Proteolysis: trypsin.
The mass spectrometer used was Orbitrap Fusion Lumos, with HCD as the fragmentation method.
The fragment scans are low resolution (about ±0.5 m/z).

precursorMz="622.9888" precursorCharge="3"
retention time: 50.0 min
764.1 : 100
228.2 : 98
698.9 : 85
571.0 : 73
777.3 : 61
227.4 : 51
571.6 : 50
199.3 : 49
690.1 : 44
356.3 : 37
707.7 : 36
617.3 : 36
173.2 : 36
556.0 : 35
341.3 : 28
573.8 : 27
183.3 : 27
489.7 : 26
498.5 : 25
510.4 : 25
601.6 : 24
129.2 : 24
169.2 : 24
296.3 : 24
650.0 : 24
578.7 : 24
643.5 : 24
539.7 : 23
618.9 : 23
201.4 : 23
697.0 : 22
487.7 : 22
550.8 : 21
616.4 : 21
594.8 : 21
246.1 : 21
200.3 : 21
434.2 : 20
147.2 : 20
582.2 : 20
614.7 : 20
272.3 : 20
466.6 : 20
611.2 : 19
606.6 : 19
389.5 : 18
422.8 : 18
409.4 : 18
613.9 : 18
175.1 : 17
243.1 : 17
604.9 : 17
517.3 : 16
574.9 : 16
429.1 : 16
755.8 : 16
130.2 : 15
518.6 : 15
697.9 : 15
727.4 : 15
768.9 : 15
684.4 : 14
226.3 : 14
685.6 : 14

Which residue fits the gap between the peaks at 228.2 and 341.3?
Gap of 113.1 observed, consistent with residue mass 113.1 for leucine or isoleucine (L/I).

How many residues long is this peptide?
It contains 16 residues.

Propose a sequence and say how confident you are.
LNILQEGHSQC[Carbamidomethyl]LEAVR
Probability correct: 95%

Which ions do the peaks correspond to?
y13++ at 764.1, b2 at 228.2, y12++ at 707.7, precursor-H2O+++ at 617.3, y3++ at 173.2, b3 at 341.3, y10++ at 578.7, y11++ at 643.5, y1 at 175.1

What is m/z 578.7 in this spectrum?
m/z 578.7 is due to y10++, that is, the last 10 residues (GHSQCLEAVR), charge 2+.

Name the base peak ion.
m/z 764.1 is due to y13++, that is, the last 13 residues (LQEGHSQCLEAVR), charge 2+.